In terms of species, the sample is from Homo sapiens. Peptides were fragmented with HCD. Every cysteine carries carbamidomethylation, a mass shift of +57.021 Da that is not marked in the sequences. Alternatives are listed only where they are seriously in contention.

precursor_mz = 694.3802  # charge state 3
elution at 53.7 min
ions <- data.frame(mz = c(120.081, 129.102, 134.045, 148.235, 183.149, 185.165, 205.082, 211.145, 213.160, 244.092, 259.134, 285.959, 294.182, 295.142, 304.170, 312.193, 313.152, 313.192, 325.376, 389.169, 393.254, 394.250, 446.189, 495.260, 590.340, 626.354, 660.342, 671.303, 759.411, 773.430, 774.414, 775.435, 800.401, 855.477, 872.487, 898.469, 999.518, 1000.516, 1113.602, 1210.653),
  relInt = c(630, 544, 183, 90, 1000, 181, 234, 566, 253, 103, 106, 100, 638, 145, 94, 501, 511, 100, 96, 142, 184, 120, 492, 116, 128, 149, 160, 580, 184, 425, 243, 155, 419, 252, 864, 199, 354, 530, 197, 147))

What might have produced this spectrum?
IPNTSLFVPLTVKPQGPSAD
Confidence: 99%

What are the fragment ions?
ion	m/z
imm(F)	120.081
y_1	134.045
a_2	183.149
y_2	205.082
b_2	211.145
int. PLT-H2O	294.182
int. PNT-H2O	295.142
int. PLT	312.193
int. PNT	313.152
y_4	389.169
y_5	446.189
b_5-H2O	495.260
b_6	626.354
int. PNTSLF	660.342
y_7	671.303
b_7	773.430
b_8-NH3	855.477
b_8	872.487
y_9	898.469
y_10	999.518

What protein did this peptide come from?
ATP-dependent RNA helicase SUPV3L1, mitochondrial (SUPV3L1, Q8IYB8), residues 58 to 77.

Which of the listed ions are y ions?
y1, y2, y4, y5, y7, y9 and y10.